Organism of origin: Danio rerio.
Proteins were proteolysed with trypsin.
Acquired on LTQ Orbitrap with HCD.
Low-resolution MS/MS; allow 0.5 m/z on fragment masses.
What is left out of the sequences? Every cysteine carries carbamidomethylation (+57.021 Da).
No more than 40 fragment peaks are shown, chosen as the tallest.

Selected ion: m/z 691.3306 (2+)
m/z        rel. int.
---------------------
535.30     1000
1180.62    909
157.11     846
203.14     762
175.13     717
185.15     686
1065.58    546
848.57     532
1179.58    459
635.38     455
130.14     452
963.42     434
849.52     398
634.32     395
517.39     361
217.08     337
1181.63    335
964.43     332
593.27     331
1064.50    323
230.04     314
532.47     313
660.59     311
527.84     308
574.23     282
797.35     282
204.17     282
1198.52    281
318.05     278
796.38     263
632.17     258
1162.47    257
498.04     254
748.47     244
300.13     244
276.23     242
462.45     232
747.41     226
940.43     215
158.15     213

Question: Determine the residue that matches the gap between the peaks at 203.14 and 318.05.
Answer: The difference is 114.91, which corresponds to aspartate (D), residue mass 115.03.

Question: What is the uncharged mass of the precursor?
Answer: Result 1380.647 Da; calc: (m/z − 1.00728) × 2.

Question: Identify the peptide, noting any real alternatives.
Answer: TTDTDTLVCVEK
Probability correct: 99%
Other possibilities: none found

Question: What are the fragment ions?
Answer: 276.23 y2 | 535.30 y4 | 634.32 y5 | 747.41 y6 | 848.57 y7 | 963.42 y8 | 1064.50 y9 | 1179.58 y10 | 203.14 b2 | 318.05 b3 | 635.38 b6 | 748.47 b7 | 1162.47 y10-NH3 | 185.15 b2-H2O | 300.13 b3-H2O | 175.13 a2 | 964.43 y8+i